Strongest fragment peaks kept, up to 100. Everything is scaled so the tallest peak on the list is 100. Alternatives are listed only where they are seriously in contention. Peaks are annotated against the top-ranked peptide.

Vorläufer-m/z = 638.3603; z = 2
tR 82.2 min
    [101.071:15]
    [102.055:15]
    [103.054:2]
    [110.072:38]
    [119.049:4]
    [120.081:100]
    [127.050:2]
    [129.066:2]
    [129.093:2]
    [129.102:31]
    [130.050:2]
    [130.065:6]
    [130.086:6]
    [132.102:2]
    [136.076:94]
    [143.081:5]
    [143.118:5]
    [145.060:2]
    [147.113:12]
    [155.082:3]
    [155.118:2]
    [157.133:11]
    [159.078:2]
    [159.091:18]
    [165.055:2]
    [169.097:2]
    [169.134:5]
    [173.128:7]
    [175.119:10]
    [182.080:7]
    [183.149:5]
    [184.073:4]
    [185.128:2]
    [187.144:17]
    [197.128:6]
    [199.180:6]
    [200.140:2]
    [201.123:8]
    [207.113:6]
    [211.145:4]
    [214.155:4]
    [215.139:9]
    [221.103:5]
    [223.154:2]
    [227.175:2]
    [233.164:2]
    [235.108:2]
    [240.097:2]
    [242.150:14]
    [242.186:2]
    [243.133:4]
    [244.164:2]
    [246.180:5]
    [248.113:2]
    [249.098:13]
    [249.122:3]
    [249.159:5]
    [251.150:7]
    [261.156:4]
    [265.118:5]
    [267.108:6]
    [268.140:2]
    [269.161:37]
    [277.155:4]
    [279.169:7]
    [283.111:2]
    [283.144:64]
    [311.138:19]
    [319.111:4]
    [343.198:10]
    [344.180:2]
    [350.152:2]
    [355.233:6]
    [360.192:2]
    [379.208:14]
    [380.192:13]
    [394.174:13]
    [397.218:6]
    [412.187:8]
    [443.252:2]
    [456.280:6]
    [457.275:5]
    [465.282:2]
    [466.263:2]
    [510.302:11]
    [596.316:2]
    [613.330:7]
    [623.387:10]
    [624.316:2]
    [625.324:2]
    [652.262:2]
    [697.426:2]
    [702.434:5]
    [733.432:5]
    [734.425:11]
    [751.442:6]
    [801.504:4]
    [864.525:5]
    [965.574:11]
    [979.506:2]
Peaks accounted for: 132.102 y1 +L, 269.161 y2 +H, 397.218 y3 +Q, 510.302 y4 +L, 623.387 y5 +I, 751.442 y6 +Q, 864.525 y7 +L, 965.574 y8 +T, 311.138 b2 +FY, 412.187 b3 +T, 251.150 y2-H2O, 379.208 y3-H2O, 380.192 y3-NH3, 734.425 y6-NH3, 394.174 b3-H2O, 283.144 a2, 187.144 internal TL-CO, 197.128 internal TL-H2O, 199.180 internal IL-CO, 214.155 internal LQ-CO, 215.139 internal TL, 227.175 internal IL, 242.150 internal LQ, 265.118 internal YT, 343.198 internal TLQ, 355.233 internal LQI, 456.280 internal TLQI, 101.071 immonium Q, 110.072 immonium H, 120.081 immonium F, 136.076 immonium Y
What it could be: {"FYTLQILQHL": 0.99}
PTMs: none; Formula: C62H94N14O15; Mass error: +2.9 ppm; Explained intensity: 64%; Source protein: Kinesin heavy chain 73, isoform E (Khc-73, A0A0B4KFR5); Species: Drosophila melanogaster; Precursor neutral mass: 1274.706 Da

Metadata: The sample was obtained from Drosophila melanogaster. enzyme=trypsin. Tandem mass spectra were obtained on Q Exactive by means of HCD fragmentation.